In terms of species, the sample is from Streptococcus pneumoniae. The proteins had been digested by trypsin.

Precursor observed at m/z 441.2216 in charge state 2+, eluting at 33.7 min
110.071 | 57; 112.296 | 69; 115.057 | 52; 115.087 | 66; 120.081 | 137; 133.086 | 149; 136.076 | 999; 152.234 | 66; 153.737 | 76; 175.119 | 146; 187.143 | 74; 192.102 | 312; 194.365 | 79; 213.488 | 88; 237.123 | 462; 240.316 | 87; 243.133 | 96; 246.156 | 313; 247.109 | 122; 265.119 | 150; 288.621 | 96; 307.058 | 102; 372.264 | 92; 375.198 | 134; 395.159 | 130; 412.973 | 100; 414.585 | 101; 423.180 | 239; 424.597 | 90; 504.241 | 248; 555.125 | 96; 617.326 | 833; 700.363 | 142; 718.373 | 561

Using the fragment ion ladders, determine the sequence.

Precursor (2+) at m/z 441.2216: neutral mass 880.429 Da.

y series, read from the C-terminus, starting from water plus a proton (19.018):
y1 175.119: +156.101 = R
y2 246.156: +71.037 = A
y3 375.198: +129.042 = E
y4 504.241: +129.043 = E
y5 617.326: +113.085 = L/I
y6 718.373: +101.047 = T
From the end of the y ladder to the whole peptide (MH+): 163.06 = Y

YTLEEAR, calculated mass 880.429 Da, is the peptide that was matched. The steps do not tell L from I, so the letters chosen there are not shown by the ladders.

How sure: 99%
Fragment matches: 136.076 [imm(Y)], 175.119 [y1], 237.123 [a2], 243.133 [int LE], 246.156 [y2], 247.109 [b2-H2O], 265.119 [b2], 375.198 [y3], 504.241 [y4], 617.326 [y5], 700.363 [y6-H2O], 718.373 [y6]